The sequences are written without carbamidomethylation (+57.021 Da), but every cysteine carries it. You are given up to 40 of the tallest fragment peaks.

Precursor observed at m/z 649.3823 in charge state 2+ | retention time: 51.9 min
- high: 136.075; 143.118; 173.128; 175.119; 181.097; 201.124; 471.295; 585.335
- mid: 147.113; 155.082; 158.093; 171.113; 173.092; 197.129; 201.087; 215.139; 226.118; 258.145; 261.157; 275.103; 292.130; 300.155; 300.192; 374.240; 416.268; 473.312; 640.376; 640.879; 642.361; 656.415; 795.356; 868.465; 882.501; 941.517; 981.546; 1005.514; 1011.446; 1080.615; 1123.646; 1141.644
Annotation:
ion	m/z
y1 +R	175.119
y3 +IQ	416.268
y5 +PE	642.361
b2 +SL	201.124
b3 +V	300.192
b6 +LSR	656.415
b8 +PE	882.501
b10 +IQ	1123.646
y1-NH3	158.093
y7-NH3	868.465
y8-NH3	981.546
y9-NH3	1080.615
a2	173.128
precursor-H2O++	640.376
precursor-NH3++	640.879
Peptide candidates:
* SLVLSRPEIQR (99%)
Modified residues: none
Matched intensity: 38%
Bonds covered: 5 of 10
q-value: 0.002
Source protein: Adenosylmethionine-8-amino-7-oxononanoate aminotransferase (bioA, Q1LS76)
Stretches of unproven order: S1-L2, L4-R6, P7-E8, I9-Q10

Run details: The biological source of the sample is Cupriavidus metallidurans CH34. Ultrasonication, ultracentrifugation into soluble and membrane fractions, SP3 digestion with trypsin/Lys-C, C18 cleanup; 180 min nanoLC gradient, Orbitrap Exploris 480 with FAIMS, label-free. Experimental condition: medium: Tris-buffered mineral salt medium with sodium gluconate. Cleavage enzyme: trypsin. How were the spectra acquired? On Orbitrap Exploris 480, using HCD.